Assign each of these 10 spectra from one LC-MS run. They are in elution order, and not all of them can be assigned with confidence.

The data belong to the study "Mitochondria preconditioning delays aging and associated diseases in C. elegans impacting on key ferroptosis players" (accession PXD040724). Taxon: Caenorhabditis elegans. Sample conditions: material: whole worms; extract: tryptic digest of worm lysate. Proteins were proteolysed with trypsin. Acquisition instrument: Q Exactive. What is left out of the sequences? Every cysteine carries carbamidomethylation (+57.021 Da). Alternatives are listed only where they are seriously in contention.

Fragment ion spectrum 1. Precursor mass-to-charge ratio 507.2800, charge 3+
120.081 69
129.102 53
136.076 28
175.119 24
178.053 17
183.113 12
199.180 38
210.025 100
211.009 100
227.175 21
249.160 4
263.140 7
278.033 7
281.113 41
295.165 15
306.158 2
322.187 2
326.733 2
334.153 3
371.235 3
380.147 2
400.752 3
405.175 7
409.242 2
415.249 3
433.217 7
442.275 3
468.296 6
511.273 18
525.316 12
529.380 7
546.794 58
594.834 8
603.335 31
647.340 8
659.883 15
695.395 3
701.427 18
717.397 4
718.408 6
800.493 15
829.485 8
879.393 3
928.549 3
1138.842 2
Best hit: EALLAAEREFITR via the M+1 peak 0.99
Interpreted peaks: imm(F) = 120.08, y9²⁺ = 546.79, y10²⁺ = 603.34, y1 = 175.12, y8²⁺ = 511.27, y11²⁺ = 659.88, REF internal = 433.22, y12²⁺ = 695.40, b4-H2O = 409.24

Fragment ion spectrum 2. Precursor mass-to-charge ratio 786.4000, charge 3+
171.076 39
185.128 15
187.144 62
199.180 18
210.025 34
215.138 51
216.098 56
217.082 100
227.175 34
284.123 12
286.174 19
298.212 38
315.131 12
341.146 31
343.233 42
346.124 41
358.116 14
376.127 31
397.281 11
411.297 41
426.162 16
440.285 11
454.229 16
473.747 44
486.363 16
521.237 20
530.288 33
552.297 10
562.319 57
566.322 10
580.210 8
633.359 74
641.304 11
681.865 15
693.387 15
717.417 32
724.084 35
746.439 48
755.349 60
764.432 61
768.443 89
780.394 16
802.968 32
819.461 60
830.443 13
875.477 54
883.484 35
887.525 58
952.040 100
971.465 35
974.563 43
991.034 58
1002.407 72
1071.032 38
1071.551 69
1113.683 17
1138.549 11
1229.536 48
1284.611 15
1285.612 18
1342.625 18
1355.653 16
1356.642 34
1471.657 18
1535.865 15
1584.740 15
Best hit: NTCSQETPTSHSQLAIDILLK via the M+1 peak 0.90
Interpreted peaks: y14²⁺ = 768.44, y3²⁺ = 187.14, y18²⁺ = 991.03, b2 = 216.10, y19²⁺ = 1071.03, y16²⁺ = 883.48, b3 = 376.13, y10 = 1113.68, y4 = 486.36, precursor-NH3³⁺ = 780.39, y14 = 1535.87, b3-H2O = 358.12

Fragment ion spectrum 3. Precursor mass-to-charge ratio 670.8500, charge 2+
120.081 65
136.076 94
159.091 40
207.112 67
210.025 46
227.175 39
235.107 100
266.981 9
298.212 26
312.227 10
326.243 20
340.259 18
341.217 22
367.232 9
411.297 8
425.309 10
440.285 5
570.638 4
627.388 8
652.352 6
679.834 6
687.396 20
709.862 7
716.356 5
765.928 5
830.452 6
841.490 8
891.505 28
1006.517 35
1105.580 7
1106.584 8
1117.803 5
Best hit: YAVDGFGEILQK via the M+1 peak 0.80; something else 0.20
Interpreted peaks: b2 = 235.11, imm(Y) = 136.08, a2 = 207.11, imm(F) = 120.08, IL internal = 227.18, y9 = 1006.52, y8 = 891.51, y6 = 687.40, y10 iso1 = 1106.58, y10 = 1105.58

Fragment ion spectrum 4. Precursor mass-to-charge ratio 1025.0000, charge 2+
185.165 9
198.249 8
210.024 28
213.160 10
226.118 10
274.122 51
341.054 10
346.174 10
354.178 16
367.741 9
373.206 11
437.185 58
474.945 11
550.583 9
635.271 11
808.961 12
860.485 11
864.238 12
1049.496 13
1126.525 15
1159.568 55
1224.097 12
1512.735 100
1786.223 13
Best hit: LCYVPQQPWMQNNTLR via the M+1 peak 0.90
Interpreted peaks: y12 = 1512.74, b3 = 437.19, y9 = 1159.57, b2 = 274.12, PQQ internal = 354.18, PQ internal = 226.12

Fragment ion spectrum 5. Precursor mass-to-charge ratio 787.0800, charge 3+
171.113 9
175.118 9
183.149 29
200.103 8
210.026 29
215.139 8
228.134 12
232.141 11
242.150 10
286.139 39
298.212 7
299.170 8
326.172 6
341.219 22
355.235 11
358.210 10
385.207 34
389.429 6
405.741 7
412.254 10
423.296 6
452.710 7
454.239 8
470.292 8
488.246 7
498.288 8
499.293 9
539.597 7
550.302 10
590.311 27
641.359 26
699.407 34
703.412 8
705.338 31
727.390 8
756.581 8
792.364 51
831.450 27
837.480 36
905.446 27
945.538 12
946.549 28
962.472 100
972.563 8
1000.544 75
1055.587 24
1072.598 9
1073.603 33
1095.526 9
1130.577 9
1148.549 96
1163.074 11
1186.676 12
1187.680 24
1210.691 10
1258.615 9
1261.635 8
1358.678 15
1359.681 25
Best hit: LNIKGDPVYPIWGLSDCVVGR via the M+1 peak 0.99
Interpreted peaks: y9 = 962.47, y10 = 1148.55, b9 = 1000.54, y7 = 792.36, b8 = 837.48, y6 = 705.34, y5 = 590.31, y8 = 905.45, b6 = 641.36, y12 iso1 = 1359.68, b3 = 341.22, y12 = 1358.68, b2 = 228.13, y2 = 232.14, b11 = 1210.69, y1 = 175.12, GL internal = 171.11, b13²⁺ = 727.39, y11 = 1261.64

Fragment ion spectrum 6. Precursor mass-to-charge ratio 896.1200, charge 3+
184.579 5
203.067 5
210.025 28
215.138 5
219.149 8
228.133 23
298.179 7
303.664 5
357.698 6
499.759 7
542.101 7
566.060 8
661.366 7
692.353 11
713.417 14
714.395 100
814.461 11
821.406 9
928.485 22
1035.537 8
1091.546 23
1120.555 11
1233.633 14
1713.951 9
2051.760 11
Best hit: FVETTGATPDITITFYDVPQSNLR via the M+1 peak 0.60; something else 0.40
Interpreted peaks: y6 = 714.40, y9 = 1091.55, NL internal = 228.13, y8 = 928.49, a2 = 219.15, y6²⁺ = 357.70, IT internal = 215.14

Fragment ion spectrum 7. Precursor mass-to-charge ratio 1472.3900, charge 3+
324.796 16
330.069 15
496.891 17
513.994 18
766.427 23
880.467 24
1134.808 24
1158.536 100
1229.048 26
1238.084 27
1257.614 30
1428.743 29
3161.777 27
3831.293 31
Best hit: SAIENAGVPVLTMEQTEGLPDQVFVCN[+0.9840]SGLVYDDQVYLSR 0.35; SAIENAGVPVLTMEQTEGLPDQVFVCNSGLVYDDQVYLSR via the M+1 peak 0.15; SAIENAGVPVLTMEQTEGLPDQ[+0.9840]VFVCNSGLVYDDQVYLSR 0.10; something else 0.40
Interpreted peaks, assuming the first: y9 = 1158.54, y10 = 1257.61, y21²⁺ = 1238.08, y7 = 880.47

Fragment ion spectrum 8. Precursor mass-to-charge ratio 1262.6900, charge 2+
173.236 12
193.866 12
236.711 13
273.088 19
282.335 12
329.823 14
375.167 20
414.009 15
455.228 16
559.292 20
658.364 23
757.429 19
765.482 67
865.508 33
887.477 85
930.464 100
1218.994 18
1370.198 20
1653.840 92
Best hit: TCLIAIVVPDAEVLVPAMADQGIK via the M+1 peak 0.60; something else 0.40
Interpreted peaks: y9 = 930.46, y16 = 1653.84, b3 = 375.17, b5 = 559.29

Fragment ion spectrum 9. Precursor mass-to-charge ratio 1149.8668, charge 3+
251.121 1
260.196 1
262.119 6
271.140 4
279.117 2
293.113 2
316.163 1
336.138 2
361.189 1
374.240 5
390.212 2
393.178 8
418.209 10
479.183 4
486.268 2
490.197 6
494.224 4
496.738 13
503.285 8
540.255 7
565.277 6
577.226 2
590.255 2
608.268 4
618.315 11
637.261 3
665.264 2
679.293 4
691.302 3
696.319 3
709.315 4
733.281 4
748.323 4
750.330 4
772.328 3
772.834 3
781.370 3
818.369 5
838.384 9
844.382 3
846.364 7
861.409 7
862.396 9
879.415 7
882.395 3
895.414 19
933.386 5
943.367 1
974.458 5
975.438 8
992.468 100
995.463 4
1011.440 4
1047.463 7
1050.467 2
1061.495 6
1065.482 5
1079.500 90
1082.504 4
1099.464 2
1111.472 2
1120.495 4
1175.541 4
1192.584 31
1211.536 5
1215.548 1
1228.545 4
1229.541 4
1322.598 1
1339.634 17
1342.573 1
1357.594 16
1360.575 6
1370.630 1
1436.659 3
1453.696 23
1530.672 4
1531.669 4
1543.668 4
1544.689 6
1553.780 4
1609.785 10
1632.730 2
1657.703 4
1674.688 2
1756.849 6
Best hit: TQYTNTGIDAYEWM[+15.9949]FGVNFISPGGYDENLK via the M+1 peak 0.99
Interpreted peaks: y9 = 992.47, y10 = 1079.50, y11 = 1192.58, y13 = 1453.70, y8 = 895.41, b12 = 1357.59, y9²⁺ = 496.74, y5 = 618.32, FGVN internal = 418.21, y15 = 1609.79, y7 = 838.38, b8-NH3 = 862.40, y4 = 503.29, b3 = 393.18, y9-NH3 = 975.44, b8 = 879.42, y10²⁺ = 540.26, b10-H2O = 1047.46, b8-H2O = 861.41, y16 = 1756.85, NF internal = 262.12, y10-H2O = 1061.50, PGGYD internal = 490.20, y9-H2O = 974.46, y3 = 374.24, b10 = 1065.48, GVN internal = 271.14, b6 = 709.32, b4 = 494.22, b11 iso1 = 1229.54, b13 = 1543.67, b5 = 608.27, b11 = 1228.55, b7-H2O = 748.32, y13-NH3 = 1436.66, y6 = 781.37, b6-H2O = 691.30, YE internal = 293.11, b5-H2O = 590.26, VNF internal = 361.19, y2 = 260.20

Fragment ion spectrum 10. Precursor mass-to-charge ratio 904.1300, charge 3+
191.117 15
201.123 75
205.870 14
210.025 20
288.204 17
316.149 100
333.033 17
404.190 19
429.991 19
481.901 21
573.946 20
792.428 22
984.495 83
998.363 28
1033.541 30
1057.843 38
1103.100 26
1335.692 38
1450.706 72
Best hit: TVDLTNVFQQIDGDYDNLKELLR via the M+1 peak 0.60; TVDLTNVFQ[+0.9840]QIDGDYDNLKELLR 0.10; TVDLTNVFQQ[+0.9840]IDGDYDNLKELLR 0.10; TVDLTN[+0.9840]VFQQIDGDYDNLKELLR 0.05
Interpreted peaks, assuming the first: b3 = 316.15, b2 = 201.12, y12 = 1450.71, y11 = 1335.69, y17²⁺ = 1033.54, FQQ internal = 404.19, y2 = 288.20